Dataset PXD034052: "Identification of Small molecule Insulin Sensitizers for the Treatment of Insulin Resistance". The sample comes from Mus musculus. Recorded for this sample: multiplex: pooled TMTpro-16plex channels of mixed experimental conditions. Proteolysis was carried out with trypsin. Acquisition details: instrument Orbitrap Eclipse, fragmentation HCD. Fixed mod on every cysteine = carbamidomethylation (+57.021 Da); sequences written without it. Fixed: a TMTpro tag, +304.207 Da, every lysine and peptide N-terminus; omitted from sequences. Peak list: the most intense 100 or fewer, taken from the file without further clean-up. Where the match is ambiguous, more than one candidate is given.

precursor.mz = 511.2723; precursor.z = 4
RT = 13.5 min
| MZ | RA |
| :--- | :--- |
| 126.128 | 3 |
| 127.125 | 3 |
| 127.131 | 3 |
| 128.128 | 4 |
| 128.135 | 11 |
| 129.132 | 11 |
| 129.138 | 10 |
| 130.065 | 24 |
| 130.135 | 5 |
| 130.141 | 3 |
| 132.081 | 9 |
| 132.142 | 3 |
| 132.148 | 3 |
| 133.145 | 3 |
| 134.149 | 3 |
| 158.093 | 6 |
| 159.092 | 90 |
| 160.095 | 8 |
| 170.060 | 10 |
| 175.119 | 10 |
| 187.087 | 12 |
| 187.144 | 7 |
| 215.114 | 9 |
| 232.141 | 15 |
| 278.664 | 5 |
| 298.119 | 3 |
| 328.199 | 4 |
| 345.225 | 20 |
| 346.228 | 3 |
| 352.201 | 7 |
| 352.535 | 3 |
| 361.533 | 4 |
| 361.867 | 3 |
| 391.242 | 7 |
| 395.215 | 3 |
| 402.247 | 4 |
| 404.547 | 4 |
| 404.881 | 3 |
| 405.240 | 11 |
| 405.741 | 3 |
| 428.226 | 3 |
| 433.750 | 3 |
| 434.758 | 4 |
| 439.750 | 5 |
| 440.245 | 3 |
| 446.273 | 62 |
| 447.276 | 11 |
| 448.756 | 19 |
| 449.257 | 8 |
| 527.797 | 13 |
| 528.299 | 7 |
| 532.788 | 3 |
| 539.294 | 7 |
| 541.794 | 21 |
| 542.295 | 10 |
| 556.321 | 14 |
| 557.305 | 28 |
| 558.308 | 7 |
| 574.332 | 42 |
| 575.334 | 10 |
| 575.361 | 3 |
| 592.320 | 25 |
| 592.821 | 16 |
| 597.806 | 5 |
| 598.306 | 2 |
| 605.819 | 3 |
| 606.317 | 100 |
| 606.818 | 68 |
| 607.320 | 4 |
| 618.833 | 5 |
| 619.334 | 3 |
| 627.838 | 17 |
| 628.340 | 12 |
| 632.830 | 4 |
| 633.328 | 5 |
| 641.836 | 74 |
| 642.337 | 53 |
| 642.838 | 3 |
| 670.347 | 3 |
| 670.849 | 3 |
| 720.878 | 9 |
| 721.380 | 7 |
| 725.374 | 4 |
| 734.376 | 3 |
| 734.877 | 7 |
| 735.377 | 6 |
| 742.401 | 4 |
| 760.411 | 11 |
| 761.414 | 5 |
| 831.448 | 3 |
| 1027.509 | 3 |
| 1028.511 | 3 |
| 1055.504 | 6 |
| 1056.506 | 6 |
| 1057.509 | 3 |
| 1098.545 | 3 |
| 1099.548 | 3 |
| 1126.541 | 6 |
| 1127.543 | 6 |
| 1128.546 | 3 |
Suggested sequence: RNPHSWEAWQTLGR
How sure: very strong, 99%
Theoretical neutral mass: 2041.0567 Da; Intensity explained: 76%; Bond coverage: 11 of 13; Protein: Tetratricopeptide repeat protein 33 (Ttc33, Q9D6K7); Species: Mus musculus; Precursor neutral mass: 2041.060 Da; Residues whose order the peaks leave open: R1-N2, P3-H4
Ions assigned: y1+ 175.12 | y2+ 232.14 | y3+ 345.23 | y4+ 446.27 | y5+ 574.33 | y6+ 760.41 | y7+ 831.45 | b2+ 575.36 | b4++ 405.24 | b5++ 448.76 | b6++ 541.79 | b6+++ 361.53 | b7++ 606.32 | b7+++ 404.55 | b8++ 641.84 | b8+++ 428.23 | b9++ 734.88 | y1-NH3+ 158.09 | y2-NH3+ 215.11 | y3-NH3+ 328.20 | y5-H2O+ 556.32 | y5-NH3+ 557.31 | y5-H2O++ 278.66 | y6-H2O+ 742.40 | b5-H2O++ 439.75 | b5-NH3++ 440.25 | b6-H2O++ 532.79 | b7-NH3++ 597.81 | b8-H2O++ 632.83 | b8-NH3++ 633.33 | immonium W 159.09 | reporter 126.13 | reporter 127.13 | reporter 127.13 | reporter 128.13 | reporter 128.14 | reporter 129.13 | reporter 129.14 | reporter 130.14 | reporter 130.14 | reporter 132.14 | reporter 132.15 | reporter 133.15 | reporter 134.15 | immonium W isotope 160.10 | y3+ isotope 346.23 | b6+++ isotope 361.87 | b7+++ isotope 404.88 | b4++ isotope 405.74 | y4+ isotope 447.28 | b5++ isotope 449.26 | b6++ isotope 542.30 | y5-NH3+ isotope 558.31 | y5+ isotope 575.33 | b7-NH3++ isotope 598.31 | b7++ isotope 606.82 | b7++ 2nd isotope 607.32 | b8++ isotope 642.34 | b8++ 2nd isotope 642.84 | b9++ isotope 735.38 | y6+ isotope 761.41